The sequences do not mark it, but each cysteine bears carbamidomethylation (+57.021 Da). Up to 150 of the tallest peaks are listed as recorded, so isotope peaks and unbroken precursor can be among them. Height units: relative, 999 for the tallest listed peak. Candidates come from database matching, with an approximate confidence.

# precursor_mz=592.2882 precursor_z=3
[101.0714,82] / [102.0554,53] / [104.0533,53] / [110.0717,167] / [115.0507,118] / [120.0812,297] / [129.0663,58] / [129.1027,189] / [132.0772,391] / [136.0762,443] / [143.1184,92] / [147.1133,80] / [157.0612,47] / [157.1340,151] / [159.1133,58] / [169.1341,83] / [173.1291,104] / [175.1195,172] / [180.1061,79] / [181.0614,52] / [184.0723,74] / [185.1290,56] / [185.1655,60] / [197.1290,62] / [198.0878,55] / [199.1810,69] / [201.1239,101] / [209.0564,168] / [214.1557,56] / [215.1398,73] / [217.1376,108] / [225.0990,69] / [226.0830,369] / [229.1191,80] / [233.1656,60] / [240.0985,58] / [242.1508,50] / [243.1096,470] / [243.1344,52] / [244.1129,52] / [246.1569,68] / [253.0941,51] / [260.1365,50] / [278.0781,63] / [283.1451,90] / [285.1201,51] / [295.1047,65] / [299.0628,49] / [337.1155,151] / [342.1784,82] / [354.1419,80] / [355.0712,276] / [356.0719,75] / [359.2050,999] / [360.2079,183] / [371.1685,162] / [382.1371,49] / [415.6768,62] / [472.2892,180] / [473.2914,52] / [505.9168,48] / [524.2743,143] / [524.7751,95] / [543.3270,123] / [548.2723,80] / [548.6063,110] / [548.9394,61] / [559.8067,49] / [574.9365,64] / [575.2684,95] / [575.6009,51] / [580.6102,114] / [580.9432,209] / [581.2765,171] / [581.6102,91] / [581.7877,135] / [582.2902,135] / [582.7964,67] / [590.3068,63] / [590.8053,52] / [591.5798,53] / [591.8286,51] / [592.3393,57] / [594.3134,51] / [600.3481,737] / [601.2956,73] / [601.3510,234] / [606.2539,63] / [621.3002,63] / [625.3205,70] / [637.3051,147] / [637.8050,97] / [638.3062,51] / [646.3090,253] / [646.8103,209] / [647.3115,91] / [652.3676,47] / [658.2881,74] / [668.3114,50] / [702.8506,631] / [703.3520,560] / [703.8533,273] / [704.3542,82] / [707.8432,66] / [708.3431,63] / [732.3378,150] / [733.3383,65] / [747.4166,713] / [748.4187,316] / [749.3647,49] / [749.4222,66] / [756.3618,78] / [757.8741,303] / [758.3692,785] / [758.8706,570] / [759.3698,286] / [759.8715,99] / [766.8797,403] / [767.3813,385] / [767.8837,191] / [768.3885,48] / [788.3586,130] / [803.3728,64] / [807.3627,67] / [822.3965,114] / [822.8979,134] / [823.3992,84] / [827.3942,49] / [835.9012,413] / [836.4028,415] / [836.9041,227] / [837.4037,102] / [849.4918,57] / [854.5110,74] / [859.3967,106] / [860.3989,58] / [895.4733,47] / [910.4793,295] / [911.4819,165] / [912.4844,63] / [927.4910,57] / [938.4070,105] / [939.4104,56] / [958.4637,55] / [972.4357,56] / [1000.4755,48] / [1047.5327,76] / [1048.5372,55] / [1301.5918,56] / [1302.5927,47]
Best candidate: NQQLEDHYFGAIPSR (prob. 0.99)
Elemental formula: C78H115N23O25; Calculated monoisotopic mass: 1773.8434 Da; Mass error: -0.4 ppm; Share of listed intensity explained: 64%; Measured neutral mass: 1773.843 Da
Fragment matches: 175.1195 -> y(1), 359.2050 -> y(3), 180.1061 -> y(3) 2+, 472.2892 -> y(4), 543.3270 -> y(5), 600.3481 -> y(6), 747.4166 -> y(7), 910.4793 -> y(8), 1047.5327 -> y(9), 524.2743 -> y(9) 2+, 581.7877 -> y(10) 2+, 646.3090 -> y(11) 2+, 702.8506 -> y(12) 2+, 766.8797 -> y(13) 2+, 243.1096 -> b(2), 371.1685 -> b(3), 342.1784 -> y(3)-NH3, 637.3051 -> y(11)-H2O 2+, 757.8741 -> y(13)-H2O 2+, 758.3692 -> y(13)-NH3 2+, 822.3965 -> y(14)-NH3 2+, 225.0990 -> b(2)-H2O, 226.0830 -> b(2)-NH3, 354.1419 -> b(3)-NH3, 129.0663 -> internal GA, 157.1340 -> internal AI-CO, 185.1290 -> internal AI, 214.1557 -> internal QL-CO, 215.1398 -> internal LE-CO, 242.1508 -> internal QL, 243.1344 -> internal LE, 253.0941 -> internal DH, 382.1371 -> internal EDH, 101.0714 -> imm. Q, 102.0554 -> imm. E, 110.0717 -> imm. H, 120.0812 -> imm. F, 136.0762 -> imm. Y, 244.1129 -> b(2) isotope, 360.2079 -> y(3) isotope, 473.2914 -> y(4) isotope, 524.7751 -> y(9) 2+ isotope, 582.2902 -> y(10) 2+ isotope, 582.7964 -> y(10) 2+ 2nd isotope, 601.3510 -> y(6) isotope, 637.8050 -> y(11)-H2O 2+ isotope, 638.3062 -> y(11)-H2O 2+ 2nd isotope, 646.8103 -> y(11) 2+ isotope, 647.3115 -> y(11) 2+ 2nd isotope, 703.3520 -> y(12) 2+ isotope, 703.8533 -> y(12) 2+ 2nd isotope, 704.3542 -> y(12) 2+ 3rd isotope, 748.4187 -> y(7) isotope, 749.4222 -> y(7) 2nd isotope, 758.8706 -> y(13)-NH3 2+ isotope, 759.3698 -> y(13)-NH3 2+ 2nd isotope, 759.8715 -> y(13)-NH3 2+ 3rd isotope, 767.3813 -> y(13) 2+ isotope, 767.8837 -> y(13) 2+ 2nd isotope, 768.3885 -> y(13) 2+ 3rd isotope, 822.8979 -> y(14)-NH3 2+ isotope, 823.3992 -> y(14)-NH3 2+ 2nd isotope, 911.4819 -> y(8) isotope, 912.4844 -> y(8) 2nd isotope, 1048.5372 -> y(9) isotope
Further peaks fit a co-eluting peptide: IRDTDMASEMVEYSK [z=3] - 147.1133 -> y(1), 601.2956 -> b(5), 625.3205 -> y(5), 732.3378 -> b(6), 756.3618 -> y(6), 803.3728 -> b(7), 972.4357 -> y(8)

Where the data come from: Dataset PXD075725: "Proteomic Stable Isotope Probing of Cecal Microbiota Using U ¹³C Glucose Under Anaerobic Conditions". Proteomic stable isotope probing was used to identify active members of mouse cecal microbiota that assimilate carbon from glucose. Cecal microbiota were incubated anaerobically in deoxygenated M9 medium with 100% U-13C glucose, and proteins were analysed by metaproteomics to measure 13C incorporation. Enzymatic digestion was performed using trypsin. The mass spectrometer used was Orbitrap Fusion Lumos, with HCD as the fragmentation method.